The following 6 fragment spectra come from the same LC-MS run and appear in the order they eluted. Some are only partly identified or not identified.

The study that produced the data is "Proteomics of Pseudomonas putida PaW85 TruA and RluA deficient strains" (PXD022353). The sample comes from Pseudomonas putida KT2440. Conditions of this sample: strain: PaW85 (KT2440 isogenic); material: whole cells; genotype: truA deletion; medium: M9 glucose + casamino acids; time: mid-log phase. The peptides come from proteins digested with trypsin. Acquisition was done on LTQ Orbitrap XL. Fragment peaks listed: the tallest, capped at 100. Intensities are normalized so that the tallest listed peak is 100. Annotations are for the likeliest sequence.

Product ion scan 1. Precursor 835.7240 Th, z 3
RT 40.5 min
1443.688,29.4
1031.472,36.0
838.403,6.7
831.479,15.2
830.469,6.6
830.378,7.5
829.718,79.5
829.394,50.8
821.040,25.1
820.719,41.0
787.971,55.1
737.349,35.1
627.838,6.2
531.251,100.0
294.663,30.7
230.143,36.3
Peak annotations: 230.143 y4^2+, 294.663 y5^2+ +E, 531.251 y9^2+, 737.349 y13^2+, 1031.472 b10, 829.394 parent-H2O^3+, 829.718 parent-NH3^3+
Peptide: VTSQGRGESEPVTDNETEEGRAR picked at isotope +1 (prob. 0.60)

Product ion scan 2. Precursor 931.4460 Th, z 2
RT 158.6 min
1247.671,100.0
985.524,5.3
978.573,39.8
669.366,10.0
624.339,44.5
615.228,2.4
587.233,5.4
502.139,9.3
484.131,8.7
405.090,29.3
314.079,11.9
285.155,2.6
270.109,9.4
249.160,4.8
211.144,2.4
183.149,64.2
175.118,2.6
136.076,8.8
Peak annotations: 669.366 y7, 978.573 y10 +PIV, 1247.671 y13 +PGD, 624.339 y13^2+, 405.090 b3 +C[Pyro-carbamidomethyl]C[Carbamidomethyl]T, 502.139 b4 +P, 615.228 b5 +I, 484.131 b4-H2O, 587.233 a5, 183.149 internal PI-CO, 211.144 internal PI, 270.109 internal PGD
Peptide: C[Pyro-carbamidomethyl]C[Carbamidomethyl]TPIPGDPIVGHLSAGK (prob. 0.40)

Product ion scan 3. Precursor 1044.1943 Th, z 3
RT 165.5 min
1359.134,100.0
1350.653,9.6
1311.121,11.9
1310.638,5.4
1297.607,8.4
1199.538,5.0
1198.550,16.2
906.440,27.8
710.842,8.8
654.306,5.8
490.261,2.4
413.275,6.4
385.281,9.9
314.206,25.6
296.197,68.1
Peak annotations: 490.261 y6, 1198.550 y12, 1297.607 y13 +V, 314.206 b3 +VTI, 413.275 b4 +V, 296.197 b3-H2O, 385.281 a4
Peptide: VTIVPPAGSPFETQHSAIVGNTC[Carbamidomethyl]LYGATGGK picked at isotope +1 (prob. 0.60)

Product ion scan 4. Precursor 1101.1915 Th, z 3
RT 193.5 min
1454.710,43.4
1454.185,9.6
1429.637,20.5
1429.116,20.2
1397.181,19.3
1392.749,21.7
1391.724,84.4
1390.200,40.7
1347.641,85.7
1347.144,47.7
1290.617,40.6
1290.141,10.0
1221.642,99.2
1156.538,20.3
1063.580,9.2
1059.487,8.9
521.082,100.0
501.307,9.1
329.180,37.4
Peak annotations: 501.307 y5, 1063.580 y10, 1221.642 y12 +GT, 1290.141 y24^2+, 1347.144 y25^2+ +N, 1454.185 y27^2+ +DV, 329.180 internal LQS, 1347.641 y25^2+ 13C
Peptide: GTAYDVNGLDGETHYEWGIGTSYALQSGPLK picked at isotope +2 (prob. 0.50); else GTAYDVN[Deamidated]GLDGETHYEWGIGTSYALQSGPLK picked at isotope +1 (prob. 0.10)

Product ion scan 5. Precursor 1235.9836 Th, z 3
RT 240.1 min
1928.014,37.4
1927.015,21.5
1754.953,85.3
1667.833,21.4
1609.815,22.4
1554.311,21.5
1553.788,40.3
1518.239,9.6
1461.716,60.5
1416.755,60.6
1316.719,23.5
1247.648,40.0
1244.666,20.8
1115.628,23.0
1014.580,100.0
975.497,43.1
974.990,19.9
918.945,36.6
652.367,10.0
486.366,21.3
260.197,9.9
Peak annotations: 260.197 y2 +LK
Peptide: VDAAM[Oxidation]ADVIEVVDQLAVVASPTIAVANDPSGALPELK picked at isotope +1 (prob. 0.45)

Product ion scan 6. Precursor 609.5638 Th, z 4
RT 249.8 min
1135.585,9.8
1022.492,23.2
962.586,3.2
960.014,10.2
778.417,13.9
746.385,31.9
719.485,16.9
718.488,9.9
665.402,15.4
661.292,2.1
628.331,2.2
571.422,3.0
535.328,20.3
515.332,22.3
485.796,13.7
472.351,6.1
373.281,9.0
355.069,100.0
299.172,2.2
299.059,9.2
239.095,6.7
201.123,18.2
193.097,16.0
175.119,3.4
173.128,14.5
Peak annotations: 746.385 y6, 1022.492 y8 +FE, 1135.585 y9 +L, 628.331 b7
Peptide: AALGVDTIDSWAVLFEPENMKK picked at isotope +1 (prob. 0.60)